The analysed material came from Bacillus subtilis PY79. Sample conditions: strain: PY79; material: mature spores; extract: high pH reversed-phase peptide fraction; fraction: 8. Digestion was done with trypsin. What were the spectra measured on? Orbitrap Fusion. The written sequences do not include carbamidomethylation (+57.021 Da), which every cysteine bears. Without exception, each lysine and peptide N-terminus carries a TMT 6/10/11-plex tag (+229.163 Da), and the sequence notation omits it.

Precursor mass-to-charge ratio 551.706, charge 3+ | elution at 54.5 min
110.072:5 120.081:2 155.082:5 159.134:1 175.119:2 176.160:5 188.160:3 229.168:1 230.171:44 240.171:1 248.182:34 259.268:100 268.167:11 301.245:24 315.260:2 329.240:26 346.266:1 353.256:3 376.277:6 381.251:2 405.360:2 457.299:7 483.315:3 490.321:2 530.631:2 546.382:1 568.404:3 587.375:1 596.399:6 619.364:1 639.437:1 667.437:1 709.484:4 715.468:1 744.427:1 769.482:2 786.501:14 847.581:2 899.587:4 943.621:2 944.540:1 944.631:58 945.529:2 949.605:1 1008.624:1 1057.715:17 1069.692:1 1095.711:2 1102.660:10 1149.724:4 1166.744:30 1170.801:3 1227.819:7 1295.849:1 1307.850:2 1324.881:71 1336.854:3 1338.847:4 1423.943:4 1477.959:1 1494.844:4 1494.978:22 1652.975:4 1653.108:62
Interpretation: VPGILPNKK (99%)
Modifications: only the fixed ones
Molecular formula: C69[13C]12H140N15[15N]3O17
Calculated monoisotopic mass: 1652.0957 Da
Matched intensity: 53%
Bond coverage: 7 of 8
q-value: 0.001
Organism: Bacillus subtilis
Neutral mass: 1652.096 Da
Peak assignments:
230.171  tag ion
268.167  int PGI
301.245  a(1)
329.240  b(1)
376.277  y(1)
381.251  int PGIL
483.315  b(3)
568.404  a(4)
596.399  b(4)
709.484  b(5)
847.581  y(3)
944.631  y(4)
1057.715  y(5)
1170.801  y(6)
1227.819  y(7)
1307.850  y(8)-NH3
1324.881  y(8)
1653.108  parent